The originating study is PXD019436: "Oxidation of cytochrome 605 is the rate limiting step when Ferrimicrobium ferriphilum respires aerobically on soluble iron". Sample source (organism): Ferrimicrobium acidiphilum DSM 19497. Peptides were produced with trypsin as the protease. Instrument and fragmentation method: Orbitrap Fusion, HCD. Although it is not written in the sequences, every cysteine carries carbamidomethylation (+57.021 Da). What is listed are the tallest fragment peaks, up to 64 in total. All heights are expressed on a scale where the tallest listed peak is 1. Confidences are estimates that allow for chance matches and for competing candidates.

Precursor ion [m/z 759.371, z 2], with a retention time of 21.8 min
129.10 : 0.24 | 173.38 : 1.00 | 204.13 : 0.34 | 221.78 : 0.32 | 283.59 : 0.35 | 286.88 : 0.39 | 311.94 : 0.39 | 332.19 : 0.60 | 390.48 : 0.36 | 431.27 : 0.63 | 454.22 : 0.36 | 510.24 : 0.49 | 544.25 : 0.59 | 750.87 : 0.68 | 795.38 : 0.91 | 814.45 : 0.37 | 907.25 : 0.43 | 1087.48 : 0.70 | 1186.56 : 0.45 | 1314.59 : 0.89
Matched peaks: 204.13 y2 +GK, 332.19 y4 +GA, 431.27 y5 +V, 510.24 b4, 795.38 b7 +VAD, 1087.48 b9 +YE, 544.25 b9++, 1186.56 b10 +V, 1314.59 b12 +GA, 129.10 y1-H2O, 750.87 precursor-NH3++
Leading candidate: HRTDVADYEVGAGK (probable)
Molecular formula: C64H100N20O23 | Monoisotopic mass: 1516.7270 Da | Intensity explained: 62% | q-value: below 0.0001 | Species: Ferrimicrobium acidiphilum | Residues the ladder does not order: H1-D4, V5-D7, Y8-E9, G11-A12, G13-K14